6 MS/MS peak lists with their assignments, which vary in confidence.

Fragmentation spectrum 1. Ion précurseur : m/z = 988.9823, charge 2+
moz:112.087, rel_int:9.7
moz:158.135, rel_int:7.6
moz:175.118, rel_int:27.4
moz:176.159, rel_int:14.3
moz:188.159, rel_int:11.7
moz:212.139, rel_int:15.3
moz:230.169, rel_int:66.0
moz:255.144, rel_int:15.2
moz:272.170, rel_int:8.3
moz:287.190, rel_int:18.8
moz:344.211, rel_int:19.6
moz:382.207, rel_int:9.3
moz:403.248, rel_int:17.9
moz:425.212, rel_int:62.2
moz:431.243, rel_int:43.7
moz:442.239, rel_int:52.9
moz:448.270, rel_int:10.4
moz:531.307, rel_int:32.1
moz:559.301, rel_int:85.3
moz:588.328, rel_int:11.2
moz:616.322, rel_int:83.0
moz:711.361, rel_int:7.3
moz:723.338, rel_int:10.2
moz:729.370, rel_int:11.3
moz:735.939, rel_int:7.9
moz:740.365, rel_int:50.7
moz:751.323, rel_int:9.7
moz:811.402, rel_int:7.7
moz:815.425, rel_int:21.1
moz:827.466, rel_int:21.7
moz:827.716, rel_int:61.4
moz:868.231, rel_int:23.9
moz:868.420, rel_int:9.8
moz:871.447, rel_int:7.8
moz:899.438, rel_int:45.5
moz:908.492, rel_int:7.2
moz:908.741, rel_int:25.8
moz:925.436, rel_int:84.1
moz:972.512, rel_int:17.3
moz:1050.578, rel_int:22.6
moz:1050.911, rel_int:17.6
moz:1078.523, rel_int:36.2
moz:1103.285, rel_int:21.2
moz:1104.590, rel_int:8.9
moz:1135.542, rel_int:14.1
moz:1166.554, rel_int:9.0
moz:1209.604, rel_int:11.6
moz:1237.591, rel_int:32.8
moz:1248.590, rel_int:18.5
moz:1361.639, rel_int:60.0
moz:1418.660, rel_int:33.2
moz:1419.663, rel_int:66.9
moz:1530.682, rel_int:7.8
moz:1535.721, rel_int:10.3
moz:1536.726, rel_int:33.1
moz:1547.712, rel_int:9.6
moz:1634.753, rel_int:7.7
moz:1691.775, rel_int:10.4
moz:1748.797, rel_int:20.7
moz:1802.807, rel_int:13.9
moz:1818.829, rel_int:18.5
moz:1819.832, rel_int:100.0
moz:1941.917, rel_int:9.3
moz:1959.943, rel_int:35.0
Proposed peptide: [+229.1629]-GGSQGP[+15.9949]P[+15.9949]GPP[+15.9949]GAP[+15.9949]GQP[+15.9949]GPR
Posterior probability: 0.70
Neutral mass: 1975.950 Da
Ions assigned:
b4 559.301
b5 616.322
cleaved tag 230.169
y4-NH3 425.212
y14 1361.639
y4 442.239
y7 740.365
b8 899.438
b3 431.243
y11 1078.523
y15 1418.660
b12 1237.591
a4 531.307
y1 175.118
b2 344.211
b1 287.190
y13 1248.590
a3 403.248
y2-NH3 255.144
y12 1135.542
a12 1209.604
b6 729.370
a5 588.328
b15 1535.721
y7-NH3 723.338
y9 868.420
imm R-NH3 112.087
b11 1166.554
y2 272.170
a8 871.447
y8 811.402
b6-H2O 711.361

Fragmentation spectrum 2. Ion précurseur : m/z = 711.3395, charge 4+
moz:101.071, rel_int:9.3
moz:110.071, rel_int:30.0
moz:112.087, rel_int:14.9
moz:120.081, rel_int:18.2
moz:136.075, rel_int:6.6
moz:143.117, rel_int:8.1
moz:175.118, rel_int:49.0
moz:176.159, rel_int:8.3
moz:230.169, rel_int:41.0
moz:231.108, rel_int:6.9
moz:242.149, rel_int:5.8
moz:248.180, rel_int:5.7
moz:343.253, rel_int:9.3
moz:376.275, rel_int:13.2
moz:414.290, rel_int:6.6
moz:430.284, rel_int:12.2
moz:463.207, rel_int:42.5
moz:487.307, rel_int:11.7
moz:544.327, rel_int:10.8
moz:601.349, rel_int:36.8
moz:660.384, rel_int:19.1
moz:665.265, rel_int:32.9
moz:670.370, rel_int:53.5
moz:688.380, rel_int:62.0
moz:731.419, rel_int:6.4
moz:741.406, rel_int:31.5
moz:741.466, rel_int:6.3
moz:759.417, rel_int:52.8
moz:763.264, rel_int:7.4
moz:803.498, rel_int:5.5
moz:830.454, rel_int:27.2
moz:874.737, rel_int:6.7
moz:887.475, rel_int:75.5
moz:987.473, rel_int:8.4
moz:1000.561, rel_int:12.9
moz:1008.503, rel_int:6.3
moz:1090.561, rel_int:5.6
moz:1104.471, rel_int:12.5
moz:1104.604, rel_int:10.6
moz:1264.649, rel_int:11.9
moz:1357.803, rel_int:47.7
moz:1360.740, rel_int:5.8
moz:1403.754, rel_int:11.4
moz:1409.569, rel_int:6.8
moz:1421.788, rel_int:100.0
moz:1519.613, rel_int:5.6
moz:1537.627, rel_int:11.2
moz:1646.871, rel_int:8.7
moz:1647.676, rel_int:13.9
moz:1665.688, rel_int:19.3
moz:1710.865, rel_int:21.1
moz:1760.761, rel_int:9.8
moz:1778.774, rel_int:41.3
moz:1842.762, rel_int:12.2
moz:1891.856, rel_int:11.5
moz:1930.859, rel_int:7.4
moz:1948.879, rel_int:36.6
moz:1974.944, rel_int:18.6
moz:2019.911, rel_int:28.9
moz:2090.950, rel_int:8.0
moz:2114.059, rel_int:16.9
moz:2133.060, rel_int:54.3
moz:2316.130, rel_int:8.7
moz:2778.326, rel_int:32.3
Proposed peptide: [+229.1629]-TVGGGSAAGILQQAM[+15.9949]LPVAGDSDC[+57.0215]QR, carrying a calcium ion in place of two protons (+37.947 Da) at an undetermined site
Posterior probability: 0.25
Also possible: [+229.1629]-TVGGGSAAGILQQAMLP[+15.9949]VAGDSDC[+57.0215]QR and a calcium ion in place of two protons (+37.947 Da), position not fixed by the fragments, probability 0.15
Neutral mass: 2841.329 Da
Ions assigned (best match):
b9 887.475
b6 688.380
b6-H2O 670.370
b7 759.417
y1 175.118
y3 463.207
y16-CH4SO 1778.774
cleaved tag 230.169
b5 601.349
y18-CH4SO 1948.879
y5 665.265
b7-H2O 741.406
y19-CH4SO 2019.911
b8 830.454
y15-CH4SO 1665.688
a6 660.384
b21-CH4SO 2114.059
imm R-NH3 112.087
b10 1000.561
b2 430.284
y16 1842.762
b3 487.307
y17-CH4SO 1891.856
y14-CH4SO 1537.627
b4 544.327
imm Q 101.071
b23-CH4SO 2316.130
y20-CH4SO 2090.950
y13-CH4SO 1409.569
a7 731.419
AGI internal 242.149

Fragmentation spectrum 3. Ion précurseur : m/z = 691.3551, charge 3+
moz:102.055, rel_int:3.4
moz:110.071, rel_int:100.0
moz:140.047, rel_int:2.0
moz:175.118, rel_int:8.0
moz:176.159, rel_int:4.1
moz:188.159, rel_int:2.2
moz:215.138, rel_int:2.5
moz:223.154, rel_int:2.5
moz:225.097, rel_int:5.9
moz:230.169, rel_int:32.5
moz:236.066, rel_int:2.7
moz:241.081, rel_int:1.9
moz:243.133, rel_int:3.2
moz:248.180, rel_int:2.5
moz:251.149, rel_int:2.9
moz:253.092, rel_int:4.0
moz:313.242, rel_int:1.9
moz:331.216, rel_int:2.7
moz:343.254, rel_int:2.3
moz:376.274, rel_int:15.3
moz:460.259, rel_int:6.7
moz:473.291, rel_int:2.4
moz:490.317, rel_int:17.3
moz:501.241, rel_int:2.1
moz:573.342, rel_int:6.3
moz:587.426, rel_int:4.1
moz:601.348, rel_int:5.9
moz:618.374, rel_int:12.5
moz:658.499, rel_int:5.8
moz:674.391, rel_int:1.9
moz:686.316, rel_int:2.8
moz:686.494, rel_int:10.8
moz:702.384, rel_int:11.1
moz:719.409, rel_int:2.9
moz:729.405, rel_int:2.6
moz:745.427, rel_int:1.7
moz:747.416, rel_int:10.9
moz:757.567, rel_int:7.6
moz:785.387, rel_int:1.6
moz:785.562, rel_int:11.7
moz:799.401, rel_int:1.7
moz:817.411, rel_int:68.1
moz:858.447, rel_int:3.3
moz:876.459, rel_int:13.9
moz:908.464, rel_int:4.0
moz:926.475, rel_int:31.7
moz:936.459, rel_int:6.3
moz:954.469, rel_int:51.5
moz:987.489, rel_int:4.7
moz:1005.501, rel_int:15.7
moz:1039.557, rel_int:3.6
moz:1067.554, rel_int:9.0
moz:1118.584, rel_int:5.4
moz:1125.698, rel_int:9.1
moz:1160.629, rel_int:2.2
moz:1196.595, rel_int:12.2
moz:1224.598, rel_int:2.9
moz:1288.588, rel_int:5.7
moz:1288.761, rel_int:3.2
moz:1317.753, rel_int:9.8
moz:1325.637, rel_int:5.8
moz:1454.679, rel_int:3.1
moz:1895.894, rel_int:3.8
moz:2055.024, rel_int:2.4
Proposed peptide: [+229.1629]-TELEDHLQ[+0.9840]EEQNK[+229.1629]
Posterior probability: 0.99
Mass error: -2.0 ppm | Explained intensity: 80% | Bonds covered: 12 of 12 | Protein: Myosin motor domain-containing protein (NEMVEDRAFT_v1g60683, A7RUF8) | Taxon: Nematostella vectensis | Neutral mass: 2071.043 Da
Ions assigned:
imm H 110.071
b5 817.411
b6 954.469
cleaved tag 230.169
a6 926.475
y2 490.317
y6 1005.501
y1 376.274
y5 876.459
y3 618.374
b8 1196.595
b4 702.384
y4 747.416
b7 1067.554
b2 460.259
b3 573.342
b6-H2O 936.459
DH-CO internal 225.097
y3-NH3 601.348
b9 1325.637
y7 1118.584
y6-H2O 987.489
DH internal 253.092
a7 1039.557
imm E 102.055
y5-H2O 858.447
EL internal 243.133
b10 1454.679
HL internal 251.149
b1 331.216
y4-H2O 729.405
HL-CO internal 223.154
EL-CO internal 215.138
y2-NH3 473.291
a4 674.391
b5-H2O 799.401

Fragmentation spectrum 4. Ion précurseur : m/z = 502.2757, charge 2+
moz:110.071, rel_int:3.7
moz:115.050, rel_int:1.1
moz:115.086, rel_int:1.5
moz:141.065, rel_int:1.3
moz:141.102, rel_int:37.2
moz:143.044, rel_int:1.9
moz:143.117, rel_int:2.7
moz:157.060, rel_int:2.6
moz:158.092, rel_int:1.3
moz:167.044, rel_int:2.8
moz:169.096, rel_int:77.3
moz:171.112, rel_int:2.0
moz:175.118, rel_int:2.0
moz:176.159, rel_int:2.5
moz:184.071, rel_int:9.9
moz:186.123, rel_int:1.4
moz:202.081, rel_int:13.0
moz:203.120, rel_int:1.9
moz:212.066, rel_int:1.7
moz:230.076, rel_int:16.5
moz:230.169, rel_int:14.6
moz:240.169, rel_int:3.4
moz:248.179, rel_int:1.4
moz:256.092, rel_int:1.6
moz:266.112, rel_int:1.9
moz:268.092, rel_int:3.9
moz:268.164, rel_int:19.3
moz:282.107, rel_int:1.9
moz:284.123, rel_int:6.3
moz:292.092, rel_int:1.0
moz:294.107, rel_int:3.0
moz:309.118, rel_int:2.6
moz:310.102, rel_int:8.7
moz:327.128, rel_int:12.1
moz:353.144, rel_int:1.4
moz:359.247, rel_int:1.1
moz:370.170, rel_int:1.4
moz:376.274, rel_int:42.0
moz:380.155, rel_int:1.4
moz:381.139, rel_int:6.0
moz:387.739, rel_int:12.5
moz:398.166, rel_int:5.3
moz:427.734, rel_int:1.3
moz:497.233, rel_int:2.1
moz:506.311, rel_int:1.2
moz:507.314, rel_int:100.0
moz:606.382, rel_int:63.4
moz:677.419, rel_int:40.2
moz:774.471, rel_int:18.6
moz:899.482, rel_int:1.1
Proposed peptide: DNPAVMK[+229.1629]
Posterior probability: 0.98
Mass error: -0.3 ppm | Explained intensity: 89% | Bonds covered: 5 of 6 | Protein: Endothelin-converting enzyme 1 (NEMVEDRAFT_v1g172129, A7SMH5) | Taxon: Nematostella vectensis | Neutral mass: 1002.537 Da
Ions assigned:
y2 507.314
PA internal 169.096
y3 606.382
y1 376.274
y4 677.419
PA-CO internal 141.102
PAV internal 268.164
y5 774.471
b2 230.076
cleaved tag 230.169
a2 202.081
y5^2 387.739
b3 327.128
b3-NH3 310.102
b4-NH3 381.139
b4 398.166
AV-CO internal 143.117
b3-H2O 309.118
b5 497.233
AV internal 171.112
b2-H2O 212.066
a4 370.170
b4-H2O 380.155
y1-NH3 359.247

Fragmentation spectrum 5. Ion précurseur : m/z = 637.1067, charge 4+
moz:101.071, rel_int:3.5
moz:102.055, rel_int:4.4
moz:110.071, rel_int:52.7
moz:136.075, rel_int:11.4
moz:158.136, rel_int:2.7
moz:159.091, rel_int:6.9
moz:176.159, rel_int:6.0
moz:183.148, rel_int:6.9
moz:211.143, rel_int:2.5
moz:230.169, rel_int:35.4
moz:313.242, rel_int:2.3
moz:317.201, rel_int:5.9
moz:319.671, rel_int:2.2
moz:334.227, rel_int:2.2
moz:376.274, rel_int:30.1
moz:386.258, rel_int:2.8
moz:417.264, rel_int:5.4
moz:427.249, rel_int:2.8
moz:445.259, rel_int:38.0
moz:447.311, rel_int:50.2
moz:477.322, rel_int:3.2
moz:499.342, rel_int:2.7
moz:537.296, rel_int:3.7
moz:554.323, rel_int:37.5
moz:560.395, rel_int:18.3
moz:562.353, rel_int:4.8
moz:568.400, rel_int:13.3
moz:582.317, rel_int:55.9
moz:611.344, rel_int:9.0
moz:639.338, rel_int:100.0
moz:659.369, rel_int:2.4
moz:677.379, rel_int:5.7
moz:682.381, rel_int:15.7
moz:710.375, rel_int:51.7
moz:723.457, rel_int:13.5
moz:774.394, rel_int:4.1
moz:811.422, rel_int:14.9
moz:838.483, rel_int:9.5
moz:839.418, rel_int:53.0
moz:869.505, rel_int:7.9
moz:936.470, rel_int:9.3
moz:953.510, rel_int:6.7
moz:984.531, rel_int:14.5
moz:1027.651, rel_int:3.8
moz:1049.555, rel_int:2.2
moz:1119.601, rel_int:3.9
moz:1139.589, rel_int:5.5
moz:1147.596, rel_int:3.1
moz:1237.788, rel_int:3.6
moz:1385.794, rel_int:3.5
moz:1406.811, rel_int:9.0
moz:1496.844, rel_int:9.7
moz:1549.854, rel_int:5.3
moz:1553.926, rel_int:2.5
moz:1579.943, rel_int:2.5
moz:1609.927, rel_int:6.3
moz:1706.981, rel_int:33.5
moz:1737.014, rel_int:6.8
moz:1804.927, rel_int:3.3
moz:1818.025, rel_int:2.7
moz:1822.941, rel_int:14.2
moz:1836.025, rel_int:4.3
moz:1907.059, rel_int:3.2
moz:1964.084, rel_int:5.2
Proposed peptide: unknown
Neutral mass: 2544.398 Da

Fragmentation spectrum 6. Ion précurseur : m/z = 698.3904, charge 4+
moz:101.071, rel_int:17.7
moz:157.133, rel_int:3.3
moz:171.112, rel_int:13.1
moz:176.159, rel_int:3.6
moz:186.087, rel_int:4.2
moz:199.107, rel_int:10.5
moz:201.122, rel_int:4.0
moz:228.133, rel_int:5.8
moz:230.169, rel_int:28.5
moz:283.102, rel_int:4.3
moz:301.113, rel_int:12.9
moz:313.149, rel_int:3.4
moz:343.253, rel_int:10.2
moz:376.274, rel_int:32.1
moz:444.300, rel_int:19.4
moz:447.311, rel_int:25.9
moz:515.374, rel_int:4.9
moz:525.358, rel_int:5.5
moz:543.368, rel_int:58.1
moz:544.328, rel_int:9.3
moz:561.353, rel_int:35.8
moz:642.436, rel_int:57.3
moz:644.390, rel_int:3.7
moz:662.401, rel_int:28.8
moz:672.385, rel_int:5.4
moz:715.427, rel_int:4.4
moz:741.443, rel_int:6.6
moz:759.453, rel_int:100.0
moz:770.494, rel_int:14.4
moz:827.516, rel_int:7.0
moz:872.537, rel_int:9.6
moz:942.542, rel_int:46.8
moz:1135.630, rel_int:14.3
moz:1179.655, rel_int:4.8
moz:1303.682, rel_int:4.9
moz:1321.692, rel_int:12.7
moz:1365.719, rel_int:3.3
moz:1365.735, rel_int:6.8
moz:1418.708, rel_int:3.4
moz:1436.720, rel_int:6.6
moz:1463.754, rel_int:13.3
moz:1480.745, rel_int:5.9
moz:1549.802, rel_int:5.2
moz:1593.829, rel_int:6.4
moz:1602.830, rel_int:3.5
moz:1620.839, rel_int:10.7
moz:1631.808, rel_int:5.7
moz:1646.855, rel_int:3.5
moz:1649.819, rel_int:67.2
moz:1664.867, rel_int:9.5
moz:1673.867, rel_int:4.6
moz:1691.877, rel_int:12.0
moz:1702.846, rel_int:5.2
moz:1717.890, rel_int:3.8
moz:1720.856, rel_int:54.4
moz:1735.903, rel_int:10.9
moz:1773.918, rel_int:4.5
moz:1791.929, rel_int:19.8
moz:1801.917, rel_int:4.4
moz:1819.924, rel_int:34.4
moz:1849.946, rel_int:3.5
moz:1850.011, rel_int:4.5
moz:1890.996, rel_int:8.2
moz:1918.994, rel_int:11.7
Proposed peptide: [+229.1629]-LTVVQGDIAAIDADAVVLPTNAK[+229.1629], carrying a potassium ion in place of a proton (+37.956 Da) at an undetermined site
Posterior probability: 0.90
Protein: Macro domain-containing protein (NEMVEDRAFT_v1g201589, A7RST0) | Taxon: Nematostella vectensis | Neutral mass: 2789.532 Da
Ions assigned:
y5 759.453
b14 1649.819
b3 543.368
b4 642.436
b15 1720.856
b7 942.542
y3 561.353
b16 1819.924
y1 376.274
y4 662.401
cleaved tag 230.169
y2 447.311
a16 1791.929
b2 444.300
imm Q 101.071
b5 770.494
b12 1463.754
AV internal 171.112
QGD internal 301.113
b17 1918.994
y15 1735.903
PT internal 199.107
b1 343.253
y6 872.537
y14 1664.867
y3-NH3 544.328
a17 1890.996
b6 827.516
y5-H2O 741.443
y13 1593.829
y12 1480.745
VQ internal 228.133
b14-H2O 1631.808
b3-H2O 525.358
b15-H2O 1702.846
a3 515.374
b16-H2O 1801.917
QG internal 186.087
TV internal 201.122
y15-H2O 1717.890
y4-H2O 644.390
y14-H2O 1646.855
PTN internal 313.149

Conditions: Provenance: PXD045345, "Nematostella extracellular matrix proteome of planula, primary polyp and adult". This sample is of Nematostella vectensis origin. The protease used was trypsin. Acquisition was done on Q Exactive.